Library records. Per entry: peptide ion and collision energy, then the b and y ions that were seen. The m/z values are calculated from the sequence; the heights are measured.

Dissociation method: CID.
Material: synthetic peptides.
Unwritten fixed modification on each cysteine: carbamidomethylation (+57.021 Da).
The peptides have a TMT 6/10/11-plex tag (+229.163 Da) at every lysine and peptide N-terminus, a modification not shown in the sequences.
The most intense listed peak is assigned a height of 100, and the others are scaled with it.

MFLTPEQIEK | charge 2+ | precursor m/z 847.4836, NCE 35
361.21 18 b1
376.28 16 y1
486.78 3 y6^2
505.32 11 y2
508.28 35 b2
593.85 8 y8^2
618.40 10 y3
621.36 45 b3
722.41 70 b4
746.46 12 y4
875.50 1 y5
948.51 10 b6
972.56 100 y6
1073.60 36 y7
1076.56 7 b7
1186.69 15 y8
1189.65 6 b8
1318.69 13 b9
1333.76 14 y9

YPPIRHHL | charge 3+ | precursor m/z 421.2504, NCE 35
132.10 5 y1
136.08 1 immonium Y
269.16 17 y2
338.21 1 y5^2
386.73 2 y6^2
393.23 18 b1
406.22 20 y3
428.77 17 b5^2
435.26 6 y7^2
490.29 2 b2
497.30 100 b6^2
562.32 4 y4
565.82 95 b7^2
675.40 2 y5
700.42 2 b4
856.52 2 b5

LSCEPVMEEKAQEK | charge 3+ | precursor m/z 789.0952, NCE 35
343.25 16 b1
376.28 28 y1
430.29 12 b2
505.32 16 y2
531.34 30 y5^2
590.32 15 b3
595.86 33 y6^2
633.38 18 y3
660.38 19 y7^2
704.41 32 y4
719.36 46 b4
725.90 11 y8^2
775.44 7 y9^2
816.41 7 b5
823.96 85 y10^2
831.44 33 b10^2
866.95 27 b11^2
888.48 9 y11^2
915.48 11 b6
930.98 15 b12^2
968.50 21 y12^2
995.50 46 b13^2
1012.02 100 y13^2
1046.52 7 b7
1061.67 4 y5
1175.56 14 b8
1190.71 3 y6
1304.61 12 b9
1319.76 5 y7
1646.92 2 y10

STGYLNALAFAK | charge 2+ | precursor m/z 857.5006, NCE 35
317.20 16 b1
376.28 63 y1
418.25 13 b2
447.31 55 y2
475.27 25 b3
482.29 1 y7^2
594.38 81 y3
620.37 5 y9^2
638.33 79 b4
665.42 100 y4
699.40 3 y11^2
751.42 59 b5
778.50 68 y5
849.54 53 y6
865.46 43 b6
936.50 79 b7
963.58 64 y7
1049.58 74 b8
1076.67 49 y8
1120.62 69 b9
1239.73 16 y9
1267.69 40 b10
1296.75 21 y10
1338.73 29 b11
1397.80 19 y11

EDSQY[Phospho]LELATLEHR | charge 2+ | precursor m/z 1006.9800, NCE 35
312.18 20 y2
359.21 20 b1
441.22 12 y3
474.24 100 b2
484.76 2 y8^2
541.30 4 y9^2
554.30 20 y4
561.27 11 b3
655.35 37 y5
662.82 7 y10^2
689.33 17 b4
726.39 40 y6
770.36 32 y12^2
827.88 19 y13^2
839.47 47 y7
919.92 28 b13^2
932.36 46 b5
968.52 60 y8
1045.44 19 b6
1081.60 21 y9
1174.49 42 b7
1287.57 35 b8
1324.63 13 y10
1358.61 31 b9
1452.69 7 y11
1459.66 16 b10
1539.72 80 y12
1572.74 6 b11
1654.75 12 y13
1701.78 27 b12
1838.84 26 b13

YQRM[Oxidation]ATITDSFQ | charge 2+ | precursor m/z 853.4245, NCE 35
555.30 5 b7^2
597.25 5 y5
605.83 5 b8^2
663.34 100 b9^2
706.86 19 b10^2
780.39 52 b11^2
824.43 10 b4
1109.60 10 b7

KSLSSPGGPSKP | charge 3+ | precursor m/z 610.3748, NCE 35
280.68 7 y3^2
294.22 7 b1^2
329.21 7 y4^2
337.73 20 b2^2
386.23 7 y6^2
394.28 47 b3^2
434.76 27 y7^2
437.79 77 b4^2
473.33 20 y2
478.27 10 y8^2
481.31 87 b5^2
521.79 7 y9^2
529.83 10 b6^2
558.34 60 b7^2
560.36 27 y3
578.33 83 y10^2
587.43 100 b1
635.38 10 b9^2
657.41 60 y4
674.46 7 b2
678.90 17 b10^2
714.43 33 y5
771.46 53 y6
787.54 13 b3
857.53 7 b11^2
868.51 70 y7
874.58 20 b4
955.54 13 y8
961.61 43 b5
1042.57 13 y9
1115.68 3 b7
1155.66 3 y10
1172.70 10 b8
1242.69 3 y11

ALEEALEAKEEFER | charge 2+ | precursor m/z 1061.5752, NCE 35
301.21 5 b1
304.16 1 y2
414.29 17 b2
451.23 17 y3
543.33 37 b3
569.31 4 y7^2
580.27 24 y4
633.83 2 y8^2
672.38 42 b4
690.37 3 y9^2
707.42 10 b9^2
709.32 11 y5
725.89 18 y10^2
743.41 63 b5
771.94 5 b10^2
790.41 21 y11^2
836.46 14 b11^2
854.93 7 y12^2
856.50 47 b6
910.00 27 b12^2
911.48 23 y13^2
974.52 67 b13^2
985.54 94 b7
1066.57 6 y6
1137.61 100 y7
1266.65 43 y8
1379.74 31 y9
1413.84 22 b9
1450.77 54 y10
1542.88 34 b10
1579.82 34 y11
1671.92 29 b11
1708.86 25 y12
1818.99 6 b12
1821.94 21 y13
1948.03 41 b13

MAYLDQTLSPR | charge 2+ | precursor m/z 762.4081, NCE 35
272.17 3 y2
359.20 3 y3
361.21 13 b1
432.25 15 b2
472.29 3 y4
573.34 5 y5
595.31 17 b3
701.39 93 y6
708.40 13 b4
816.42 10 y7
823.42 100 b5
929.51 13 y8
951.48 6 b6
1052.53 8 b7
1092.57 17 y9
1163.61 23 y10
1165.61 8 b8
1252.64 10 b9
1349.70 3 b10

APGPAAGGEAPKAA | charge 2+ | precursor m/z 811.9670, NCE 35
301.21 16 b1
436.76 2 y7^2
455.28 4 b3
518.35 1 y3
584.83 8 y11^2
613.34 3 y12^2
615.40 39 y4
623.37 5 b5
661.87 100 y13^2
686.44 21 y5
694.41 7 b6
731.92 23 b12^2
751.43 2 b7
767.44 22 b13^2
815.48 2 y6
872.50 7 y7
929.53 28 y8
937.49 13 b9
1000.56 10 y9
1008.53 14 b10
1071.60 2 y10
1168.65 7 y11
1225.67 3 y12
1322.73 46 y13